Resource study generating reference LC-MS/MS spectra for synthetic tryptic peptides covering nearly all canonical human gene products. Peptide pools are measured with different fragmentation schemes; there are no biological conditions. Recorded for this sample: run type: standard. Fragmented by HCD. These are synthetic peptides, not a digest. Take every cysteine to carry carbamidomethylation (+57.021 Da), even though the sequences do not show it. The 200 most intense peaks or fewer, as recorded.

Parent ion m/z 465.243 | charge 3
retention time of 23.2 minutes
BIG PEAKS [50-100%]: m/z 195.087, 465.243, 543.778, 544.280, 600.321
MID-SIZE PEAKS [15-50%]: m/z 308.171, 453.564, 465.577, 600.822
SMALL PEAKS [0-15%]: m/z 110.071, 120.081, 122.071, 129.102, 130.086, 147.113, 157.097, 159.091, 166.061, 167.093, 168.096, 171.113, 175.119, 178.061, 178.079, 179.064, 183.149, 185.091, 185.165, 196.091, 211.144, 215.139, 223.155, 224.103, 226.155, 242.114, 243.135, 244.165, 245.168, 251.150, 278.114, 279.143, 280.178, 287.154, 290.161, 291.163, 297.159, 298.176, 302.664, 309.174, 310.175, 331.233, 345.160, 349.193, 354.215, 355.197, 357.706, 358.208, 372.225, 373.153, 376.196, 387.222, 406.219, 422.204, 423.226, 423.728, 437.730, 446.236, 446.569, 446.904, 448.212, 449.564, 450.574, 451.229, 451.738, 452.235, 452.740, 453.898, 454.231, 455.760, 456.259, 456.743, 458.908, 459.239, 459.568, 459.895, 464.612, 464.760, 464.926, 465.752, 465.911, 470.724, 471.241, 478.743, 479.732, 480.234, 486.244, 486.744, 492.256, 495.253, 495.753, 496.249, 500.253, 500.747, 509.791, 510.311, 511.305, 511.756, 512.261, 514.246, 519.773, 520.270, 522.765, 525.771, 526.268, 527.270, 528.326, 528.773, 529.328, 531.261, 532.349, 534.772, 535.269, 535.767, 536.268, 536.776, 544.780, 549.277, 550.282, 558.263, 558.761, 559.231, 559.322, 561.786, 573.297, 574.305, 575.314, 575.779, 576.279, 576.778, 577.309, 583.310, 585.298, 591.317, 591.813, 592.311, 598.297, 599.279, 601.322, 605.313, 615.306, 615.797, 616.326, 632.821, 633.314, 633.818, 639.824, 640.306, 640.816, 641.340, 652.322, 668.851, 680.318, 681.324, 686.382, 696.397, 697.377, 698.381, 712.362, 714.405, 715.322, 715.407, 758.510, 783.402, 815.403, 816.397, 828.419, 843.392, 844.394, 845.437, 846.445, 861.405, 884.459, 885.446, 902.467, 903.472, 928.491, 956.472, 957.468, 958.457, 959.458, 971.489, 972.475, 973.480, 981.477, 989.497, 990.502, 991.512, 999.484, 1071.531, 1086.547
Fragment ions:
- y1 +K, 147.11
- y2 +P, 244.17
- y3 +Q, 372.23
- y4 +R, 528.33
- y5 +W, 714.41
- y5 2+, 357.71
- y6 +M, 845.44
- y6 2+, 423.23
- y7 +G, 902.47
- y7 2+, 451.74
- y8 +S, 989.50
- y8 2+, 495.25
- y9 +P, 1086.55
- y9 2+, 543.78
- y10 2+ +L, 600.32
- y11 2+ +H, 668.85
- y11 3+, 446.24
- b2 +GH, 195.09
- b3 +L, 308.17
- b5 +PS, 492.26
- b6 +G, 549.28
- b7 +M, 680.32
- b9 2+ +WR, 511.76
- b10 2+ +Q, 575.78
- y1-H2O, 129.10
- y1-NH3, 130.09
- y2-H2O, 226.16
- y3-H2O, 354.22
- y3-NH3, 355.20
- y4-H2O, 510.31
- y5-NH3, 697.38
- y5-NH3 2+, 349.19
- y6-NH3, 828.42
- y7-NH3, 885.45
- y8-H2O, 971.49
- y8-NH3, 972.48
- y8-H2O 2+, 486.24
- y9-H2O 2+, 534.77
- y9-NH3 2+, 535.27
- y10-H2O 2+, 591.32
- b3-H2O, 290.16
- b11-H2O 2+, 615.31
- b11-NH3 2+, 615.80
- a2, 167.09
- a3, 280.18
- a7, 652.32
- precursor-H2O 3+, 459.24
- precursor-NH3 3+, 459.57
- precursor 3+, 465.24
- internal-PS-CO, 157.10
- internal-LP-CO, 183.15
- internal-PS, 185.09
- internal-LP, 211.14
- internal-HL-CO, 223.16
- internal-PSG-H2O, 224.10
- internal-PSG, 242.11
- internal-HL, 251.15
- internal-LPS, 298.18
- internal-PSGM, 373.15
- internal-PSGMW, 559.23
- H immonium, 110.07
- W immonium, 159.09
- a2 isotope, 168.10
- b2 isotope, 196.09
- y2 isotope, 245.17
- b3-H2O isotope, 291.16
- b3 isotope, 309.17
- b3 2nd isotope, 310.18
- y5 2+ isotope, 358.21
- y6 2+ isotope, 423.73
- y11 3+ isotope, 446.57
- y11 3+ 2nd isotope, 446.90
- y7 2+ isotope, 452.24
- y7 2+ 2nd isotope, 452.74
- precursor 3+ isotope, 465.58
- precursor 3+ 2nd isotope, 465.91
- y8-H2O 2+ isotope, 486.74
- y8 2+ isotope, 495.75
- b9 2+ isotope, 512.26
- y4 isotope, 529.33
- y9-NH3 2+ isotope, 535.77
- y9-NH3 2+ 2nd isotope, 536.27
- y9 2+ isotope, 544.28
- y9 2+ 2nd isotope, 544.78
- b6 isotope, 550.28
- b10 2+ isotope, 576.28
- b10 2+ 2nd isotope, 576.78
- y10-H2O 2+ isotope, 591.81
- y10-H2O 2+ 2nd isotope, 592.31
- y10 2+ isotope, 600.82
- y10 2+ 2nd isotope, 601.32
- b7 isotope, 681.32
- y5-NH3 isotope, 698.38
- y5 isotope, 715.41
- y6 isotope, 846.45
- y7 isotope, 903.47
- y8-NH3 isotope, 973.48
- y8 isotope, 990.50
- y8 2nd isotope, 991.51
Hits:
- GHLPSGMWRQPK, probability 0.99
PTMs: none
Residues the ladder does not order: none